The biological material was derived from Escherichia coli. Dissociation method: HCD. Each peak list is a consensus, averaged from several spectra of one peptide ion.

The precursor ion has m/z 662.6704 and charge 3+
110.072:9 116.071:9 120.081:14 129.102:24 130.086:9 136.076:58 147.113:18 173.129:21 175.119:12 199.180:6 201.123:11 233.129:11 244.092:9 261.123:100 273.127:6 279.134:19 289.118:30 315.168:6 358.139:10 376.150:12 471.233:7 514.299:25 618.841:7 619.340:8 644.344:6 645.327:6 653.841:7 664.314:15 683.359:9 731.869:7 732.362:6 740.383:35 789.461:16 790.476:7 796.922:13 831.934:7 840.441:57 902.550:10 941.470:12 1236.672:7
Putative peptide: TY(+42.01)SINEGNYIKFPNGVK
Match probability: 99%
Could also be: n/a
Calculated mass: 1984.9894 Da
Backbone bonds with an ion: 9 of 16
Species: Escherichia coli
Identified fragments: 136.076: immonium Y, 840.441: y15^2, 740.383: y13^2, 289.118: b2-18, 514.299: y5, 129.102: y1-18, 173.129: int. SI-28, 279.134: a2, 147.113: y1, 789.461: y7, 120.081: immonium F, 796.922: y14^2, 376.150: b3-18, 201.123: int. SI, 902.550: y8, 683.359: y12^2, 130.086: y1-17, 244.092: int. NE, 619.340: y11^2 iso1, 618.841: y11^2, 831.934: y15-17^2, 731.869: y13-17^2, 1236.672: y11, 790.476: y7 iso1, 315.168: int. SIN, 732.362: y13-17^2 iso1, 644.344: y6-17